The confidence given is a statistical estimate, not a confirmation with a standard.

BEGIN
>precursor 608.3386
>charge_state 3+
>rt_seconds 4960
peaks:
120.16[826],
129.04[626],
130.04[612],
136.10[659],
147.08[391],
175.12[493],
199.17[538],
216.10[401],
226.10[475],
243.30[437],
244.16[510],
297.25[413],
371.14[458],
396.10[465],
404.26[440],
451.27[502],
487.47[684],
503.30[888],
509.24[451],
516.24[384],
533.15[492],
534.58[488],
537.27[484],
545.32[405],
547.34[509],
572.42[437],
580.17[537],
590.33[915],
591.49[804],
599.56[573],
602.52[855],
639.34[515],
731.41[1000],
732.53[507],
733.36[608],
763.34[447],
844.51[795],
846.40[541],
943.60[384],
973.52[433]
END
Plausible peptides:
1) NEPANIIQVLEVVAASR: 99%
Modifications: none
Intensity explained: 29%
Backbone bonds with an ion: 8 of 16
Organism: Exaiptasia diaphana
Matched peaks: 175.12 [y1], 404.26 [y4], 503.30 [y5], 731.41 [y7], 844.51 [y8], 943.60 [y9], 244.16 [b2], 639.34 [b6], 226.10 [b2-H2O], 216.10 [a2], 732.53 [y7+i]

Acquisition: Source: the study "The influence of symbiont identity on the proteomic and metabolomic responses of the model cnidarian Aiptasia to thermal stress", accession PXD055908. The sample is from Exaiptasia diaphana. Sample conditions: material: host tissue fraction (symbionts removed). Protease for the digest: trypsin. MS/MS on Orbitrap Fusion Lumos, fragmentation by HCD. Low-resolution MS/MS; allow 0.5 m/z on fragment masses.